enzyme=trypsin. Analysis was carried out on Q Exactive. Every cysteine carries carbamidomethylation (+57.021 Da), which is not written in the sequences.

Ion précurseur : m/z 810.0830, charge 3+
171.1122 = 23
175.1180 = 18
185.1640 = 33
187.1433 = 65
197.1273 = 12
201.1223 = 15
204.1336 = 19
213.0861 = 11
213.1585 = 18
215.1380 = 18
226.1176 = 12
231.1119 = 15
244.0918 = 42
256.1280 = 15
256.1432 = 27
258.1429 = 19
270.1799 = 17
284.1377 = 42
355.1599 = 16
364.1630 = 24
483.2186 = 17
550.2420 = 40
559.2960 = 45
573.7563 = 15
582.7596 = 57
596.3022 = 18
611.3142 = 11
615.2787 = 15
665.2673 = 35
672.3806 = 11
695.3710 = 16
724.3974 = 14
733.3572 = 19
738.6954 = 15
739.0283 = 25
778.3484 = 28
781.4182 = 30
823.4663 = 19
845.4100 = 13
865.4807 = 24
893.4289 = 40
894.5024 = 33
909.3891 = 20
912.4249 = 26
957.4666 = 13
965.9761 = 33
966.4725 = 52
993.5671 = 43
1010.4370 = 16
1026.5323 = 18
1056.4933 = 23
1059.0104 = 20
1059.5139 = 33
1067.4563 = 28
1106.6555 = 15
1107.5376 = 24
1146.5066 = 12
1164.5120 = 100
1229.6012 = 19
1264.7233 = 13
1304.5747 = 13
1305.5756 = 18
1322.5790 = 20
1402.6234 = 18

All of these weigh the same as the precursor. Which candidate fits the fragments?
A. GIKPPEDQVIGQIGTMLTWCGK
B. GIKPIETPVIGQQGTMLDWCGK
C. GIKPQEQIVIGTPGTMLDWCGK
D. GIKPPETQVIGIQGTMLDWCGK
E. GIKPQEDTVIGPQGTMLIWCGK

Pick C, GIKPQEQIVIGTPGTMLDWCGK.

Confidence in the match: confident
Identified fragments: 204.1336 (y2); 364.1630 (y3); 550.2420 (y4); 665.2673 (y5); 778.3484 (y6); 909.3891 (y7); 1010.4370 (y8); 1067.4563 (y9); 1164.5120 (y10); 582.7596 (y10++); 1322.5790 (y12); 171.1122 (b2); 781.4182 (b7); 894.5024 (b8); 993.5671 (b9); 1106.6555 (b10); 1264.7233 (b12); 1146.5066 (y10-H2O); 573.7563 (y10-H2O++); 1304.5747 (y12-H2O); 672.3806 (b13-H2O++); 256.1280 (int(GTP)); 270.1799 (int(VIG)); 355.1599 (int(PQE)); 483.2186 (int(PQEQ)); 596.3022 (int(PQEQI)); 615.2787 (int(PGTMLD)); 695.3710 (int(PQEQIV)); 1305.5756 (y12-H2O isotope)